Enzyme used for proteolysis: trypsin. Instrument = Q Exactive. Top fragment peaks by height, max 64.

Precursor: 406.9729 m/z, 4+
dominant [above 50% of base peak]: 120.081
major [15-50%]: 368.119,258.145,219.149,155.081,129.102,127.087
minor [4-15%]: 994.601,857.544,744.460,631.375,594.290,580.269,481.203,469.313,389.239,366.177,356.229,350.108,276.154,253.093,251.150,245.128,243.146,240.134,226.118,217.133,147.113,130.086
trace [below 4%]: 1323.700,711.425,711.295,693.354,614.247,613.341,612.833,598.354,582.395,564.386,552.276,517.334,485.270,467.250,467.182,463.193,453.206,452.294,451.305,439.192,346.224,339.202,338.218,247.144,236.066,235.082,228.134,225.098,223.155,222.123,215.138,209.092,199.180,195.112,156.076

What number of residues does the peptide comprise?
Residue count: 14.

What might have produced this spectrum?
GPFVDDHLINKIEK (prob. 99%)

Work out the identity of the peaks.
120.081,F immonium
127.087,a2
129.102,y1-H2O
219.149,FV-CO internal
368.119,DDH internal
258.145,y2-H2O
155.081,b2
130.086,y1-NH3
253.093,DH internal
147.113,y1
481.203,DDHL internal
744.460,y6
276.154,y2
217.133,PF-CO internal
389.239,y3
994.601,y8
251.150,HL internal
366.177,DHL internal
469.313,LINK internal
631.375,y5
243.146,NK internal
356.229,INK internal
857.544,y7
245.128,PF internal
223.155,HL-CO internal
225.098,DH-CO internal
517.334,y4
247.144,FV internal
485.270,NKIE internal
612.833,y10²⁺
228.134,IN internal

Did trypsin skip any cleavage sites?
1, after K11.

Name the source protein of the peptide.
Small ribosomal subunit protein uS19 (rpsS, A0A0B6AYV7), residues 8 to 21.

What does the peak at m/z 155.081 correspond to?
The peak at m/z 155.081 comes from b2, that is, the first 2 residues (GP), charge 1+.